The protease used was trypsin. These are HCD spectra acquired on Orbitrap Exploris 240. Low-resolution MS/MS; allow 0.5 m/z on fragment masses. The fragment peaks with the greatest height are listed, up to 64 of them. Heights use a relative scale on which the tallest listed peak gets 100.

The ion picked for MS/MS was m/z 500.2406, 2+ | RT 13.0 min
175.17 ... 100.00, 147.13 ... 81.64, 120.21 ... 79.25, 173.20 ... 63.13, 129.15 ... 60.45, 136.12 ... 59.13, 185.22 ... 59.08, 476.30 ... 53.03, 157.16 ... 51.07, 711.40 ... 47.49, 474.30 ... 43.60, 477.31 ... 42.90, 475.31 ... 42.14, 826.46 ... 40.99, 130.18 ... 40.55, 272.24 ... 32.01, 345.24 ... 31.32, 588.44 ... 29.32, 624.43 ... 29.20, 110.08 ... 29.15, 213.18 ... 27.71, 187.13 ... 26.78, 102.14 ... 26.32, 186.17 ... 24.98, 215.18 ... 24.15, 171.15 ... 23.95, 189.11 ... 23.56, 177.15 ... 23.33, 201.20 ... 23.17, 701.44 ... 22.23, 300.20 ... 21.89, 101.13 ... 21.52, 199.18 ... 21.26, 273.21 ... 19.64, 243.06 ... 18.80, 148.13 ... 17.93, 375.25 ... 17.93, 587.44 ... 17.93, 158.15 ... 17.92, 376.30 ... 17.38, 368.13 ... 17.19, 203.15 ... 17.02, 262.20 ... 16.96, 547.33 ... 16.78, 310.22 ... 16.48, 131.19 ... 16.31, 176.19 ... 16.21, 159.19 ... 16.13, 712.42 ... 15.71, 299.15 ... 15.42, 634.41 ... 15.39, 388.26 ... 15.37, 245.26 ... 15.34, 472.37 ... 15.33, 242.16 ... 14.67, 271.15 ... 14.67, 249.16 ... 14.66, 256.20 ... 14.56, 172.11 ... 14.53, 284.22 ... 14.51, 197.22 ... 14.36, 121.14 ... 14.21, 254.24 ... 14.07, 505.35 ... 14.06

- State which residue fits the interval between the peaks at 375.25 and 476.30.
  Delta = 101.05; match: threonine (T) (residue mass 101.05).

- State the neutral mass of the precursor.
  998.467 Da, the result of (m/z minus 1.00728) times 2.

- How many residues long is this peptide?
  A total of 9 residues.

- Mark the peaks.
  m/z 175.17: y1 or b2
m/z 147.13: a2
m/z 120.21: immonium F
m/z 476.30: y4
m/z 157.16: y1-H2O or b2-H2O
m/z 272.24: b3-H2O
m/z 375.25: y3
m/z 262.20: y2 or a3

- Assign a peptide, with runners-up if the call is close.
  SSDSFTISR, 0.99

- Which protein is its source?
  Cyclin-Q (412342, A0A7M7G954), residues 44 to 52.